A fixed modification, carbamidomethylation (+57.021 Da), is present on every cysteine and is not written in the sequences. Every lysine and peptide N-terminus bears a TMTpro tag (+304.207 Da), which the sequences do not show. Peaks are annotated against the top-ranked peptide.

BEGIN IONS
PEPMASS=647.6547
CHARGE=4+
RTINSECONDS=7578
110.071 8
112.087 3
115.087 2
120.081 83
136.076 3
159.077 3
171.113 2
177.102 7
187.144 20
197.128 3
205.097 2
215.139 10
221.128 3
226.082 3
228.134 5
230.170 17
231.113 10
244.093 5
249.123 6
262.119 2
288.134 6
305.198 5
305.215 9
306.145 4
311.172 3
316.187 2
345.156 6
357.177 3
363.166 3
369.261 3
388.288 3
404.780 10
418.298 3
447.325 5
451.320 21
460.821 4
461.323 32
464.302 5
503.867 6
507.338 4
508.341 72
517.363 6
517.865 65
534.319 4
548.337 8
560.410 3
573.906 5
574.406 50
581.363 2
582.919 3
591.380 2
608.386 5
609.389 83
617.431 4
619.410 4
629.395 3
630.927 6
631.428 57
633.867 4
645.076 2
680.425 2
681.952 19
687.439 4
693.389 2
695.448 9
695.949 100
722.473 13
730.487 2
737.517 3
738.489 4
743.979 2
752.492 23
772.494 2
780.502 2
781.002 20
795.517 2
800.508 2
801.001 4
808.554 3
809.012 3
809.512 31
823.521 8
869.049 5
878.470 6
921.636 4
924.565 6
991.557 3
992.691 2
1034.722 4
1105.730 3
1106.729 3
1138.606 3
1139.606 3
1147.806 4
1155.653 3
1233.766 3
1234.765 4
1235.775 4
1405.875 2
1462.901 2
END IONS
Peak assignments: immonium F at 120.081; int(TG) at 159.077; int(LG) at 171.113; int(GF-28) at 177.102; int(TI-28) at 187.144; int(TI-18) at 197.128; int(GF) at 205.097; int(TI) at 215.139; int(FT-28) at 221.128; int(NE-18) at 226.082; int(LN) at 228.134; int(FT-18) at 231.113; int(NE) at 244.093; int(FT) at 249.123; int(GGF) at 262.119; int(GFT-18) at 288.134; y3^2 at 305.198; whole tag at 305.215; int(GFT) at 306.145; int(TIT) at 316.187; int(LNE) at 357.177; int(GGFT) at 363.166; b1^2 at 369.261; b2^2 at 404.780; y1 at 451.320; b3^2 at 461.323; y2 at 508.341; b4^2 at 517.865; b5^2 at 574.406; y3-18 at 591.380; y3 at 609.389; b6^2 at 631.428; b7-17^2 at 687.439; b7^2 at 695.949; y4 at 722.473; b1 at 737.517; b8-17^2 at 743.979; b8^2 at 752.492; b9-17^2 at 772.494; b9^2 at 781.002; b10-18^2 at 800.508; b10-17^2 at 801.001; b2 at 808.554; b10^2 at 809.512; y5 at 823.521; b3 at 921.636; b12-18^2 at 924.565; b4 at 1034.722; b5 at 1147.806
Candidates, best first:
- KALLLNELGGFTITGK (0.99)
Modified residues: only the fixed ones; Bonds covered: 15 of 15; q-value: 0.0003

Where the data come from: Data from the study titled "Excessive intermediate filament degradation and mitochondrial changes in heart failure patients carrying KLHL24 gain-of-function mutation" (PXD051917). Material from Homo sapiens was analysed. Digestion was done with trypsin. For these measurements the instrument was Orbitrap Exploris 480 and fragmentation was done by HCD.